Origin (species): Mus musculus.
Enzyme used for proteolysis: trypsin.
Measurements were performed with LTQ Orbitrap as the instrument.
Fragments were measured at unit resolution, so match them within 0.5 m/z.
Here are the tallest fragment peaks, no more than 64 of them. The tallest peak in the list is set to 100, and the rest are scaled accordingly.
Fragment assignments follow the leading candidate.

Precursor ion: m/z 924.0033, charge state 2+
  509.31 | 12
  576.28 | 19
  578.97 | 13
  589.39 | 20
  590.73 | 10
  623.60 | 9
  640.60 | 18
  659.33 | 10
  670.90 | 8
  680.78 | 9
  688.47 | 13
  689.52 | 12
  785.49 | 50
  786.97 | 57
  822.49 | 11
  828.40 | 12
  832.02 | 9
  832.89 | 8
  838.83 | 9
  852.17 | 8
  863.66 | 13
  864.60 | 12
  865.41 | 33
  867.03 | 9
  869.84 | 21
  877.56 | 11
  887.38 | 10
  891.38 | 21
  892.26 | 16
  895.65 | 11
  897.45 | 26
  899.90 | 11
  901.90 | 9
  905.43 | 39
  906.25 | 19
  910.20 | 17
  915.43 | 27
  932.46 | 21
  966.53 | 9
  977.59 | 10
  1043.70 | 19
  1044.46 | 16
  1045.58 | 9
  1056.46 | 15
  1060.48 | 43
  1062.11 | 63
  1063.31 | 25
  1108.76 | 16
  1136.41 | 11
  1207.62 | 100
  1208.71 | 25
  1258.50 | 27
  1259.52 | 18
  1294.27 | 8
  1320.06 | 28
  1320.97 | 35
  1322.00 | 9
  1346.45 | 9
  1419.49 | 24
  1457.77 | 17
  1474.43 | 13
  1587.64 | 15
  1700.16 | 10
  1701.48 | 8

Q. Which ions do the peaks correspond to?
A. 589.39 y5, 688.47 y6, 785.49 y7, 932.46 y8, 1060.48 y9, 1207.62 y10, 1320.97 y11, 1419.49 y12, 1258.50 b12, 1587.64 b15, 509.31 b6-H2O, 897.45 b9-H2O, 1208.71 y10 iso1, 1259.52 b12 iso1, 1322.00 y11 iso1

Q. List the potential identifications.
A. AGEAVVLFQM[+15.9949]PVSELLK
Reliability: 99%
Runners-up: none